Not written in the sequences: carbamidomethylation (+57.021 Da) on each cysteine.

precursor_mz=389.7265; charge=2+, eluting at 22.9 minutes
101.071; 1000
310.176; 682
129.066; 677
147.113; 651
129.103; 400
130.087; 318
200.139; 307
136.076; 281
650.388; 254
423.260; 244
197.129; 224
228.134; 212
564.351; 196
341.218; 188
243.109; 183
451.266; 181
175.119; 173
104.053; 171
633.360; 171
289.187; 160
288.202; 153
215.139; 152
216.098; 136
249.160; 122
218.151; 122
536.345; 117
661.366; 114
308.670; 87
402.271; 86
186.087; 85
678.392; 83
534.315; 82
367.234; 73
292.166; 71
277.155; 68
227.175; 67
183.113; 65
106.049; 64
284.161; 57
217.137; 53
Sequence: GANLLYK (confidence 99%)
Chemical formula: C36H59N9O10
Calculated mass: 777.4385 Da
Mass error: -0.1 ppm
Explained intensity: 74%
Bond coverage: 5 of 6
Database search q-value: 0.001
Precursor neutral mass: 777.438 Da
Order not shown by the fragments: G1-A2
Fragment ions: 147.113 (y1 +K) | 310.176 (y2 +Y) | 423.260 (y3 +L) | 536.345 (y4 +L) | 650.388 (y5 +N) | 129.066 (b2 +GA) | 243.109 (b3 +N) | 129.103 (y1-H2O) | 130.087 (y1-NH3) | 292.166 (y2-H2O) | 633.360 (y5-NH3) | 451.266 (b5-H2O) | 101.071 (a2) | 186.087 (int AN) | 200.139 (int NL-CO) | 227.175 (int LL) | 228.134 (int NL) | 249.160 (int LY-CO) | 277.155 (int LY) | 341.218 (int NLL) | 136.076 (imm Y)

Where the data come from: The enzyme used for digestion was trypsin. Instrument and fragmentation method: Q Exactive HF, HCD.